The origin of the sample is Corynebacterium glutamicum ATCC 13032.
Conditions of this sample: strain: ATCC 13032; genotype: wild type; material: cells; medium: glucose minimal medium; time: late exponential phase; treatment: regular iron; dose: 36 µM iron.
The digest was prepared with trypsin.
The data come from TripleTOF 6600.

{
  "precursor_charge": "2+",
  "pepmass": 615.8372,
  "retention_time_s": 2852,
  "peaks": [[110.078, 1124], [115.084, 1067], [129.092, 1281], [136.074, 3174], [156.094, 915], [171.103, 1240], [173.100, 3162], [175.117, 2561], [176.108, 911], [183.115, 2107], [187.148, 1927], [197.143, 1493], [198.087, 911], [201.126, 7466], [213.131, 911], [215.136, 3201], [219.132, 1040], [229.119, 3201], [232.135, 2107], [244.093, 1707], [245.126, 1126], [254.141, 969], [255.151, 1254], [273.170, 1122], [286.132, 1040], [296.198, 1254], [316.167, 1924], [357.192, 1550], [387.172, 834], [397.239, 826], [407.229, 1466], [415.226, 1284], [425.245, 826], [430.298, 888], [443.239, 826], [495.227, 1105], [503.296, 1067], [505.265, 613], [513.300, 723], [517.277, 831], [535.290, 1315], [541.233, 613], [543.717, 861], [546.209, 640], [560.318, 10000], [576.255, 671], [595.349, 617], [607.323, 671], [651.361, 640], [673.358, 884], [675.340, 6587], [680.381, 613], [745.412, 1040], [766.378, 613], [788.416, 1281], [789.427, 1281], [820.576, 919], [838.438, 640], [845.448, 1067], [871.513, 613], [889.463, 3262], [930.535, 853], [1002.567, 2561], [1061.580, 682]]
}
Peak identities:
* 175.117 = y1+ +R
* 503.296 = y5+
* 560.318 = y6+ +G
* 675.340 = y7+ +D
* 788.416 = y8+ +I
* 889.463 = y9+ +T
* 1002.567 = y10+ +L
* 229.119 = b2+ +EV
* 245.126 = y2-NH3+
* 316.167 = y3-NH3+
* 415.226 = y4-NH3+
* 425.245 = b4-H2O+
* 201.126 = a2+
* 607.323 = prec-NH3++
* 244.093 = int. DGA
Proposed sequence: EVLTIDGAVASR, probability 99%
Mods: none; Chemical formula: C52H91N15O19; Precursor mass error: -1.4 ppm; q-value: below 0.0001; Protein: Argininosuccinate lyase (argH, O88101); Order taken from the database: E1-V2, A8-S11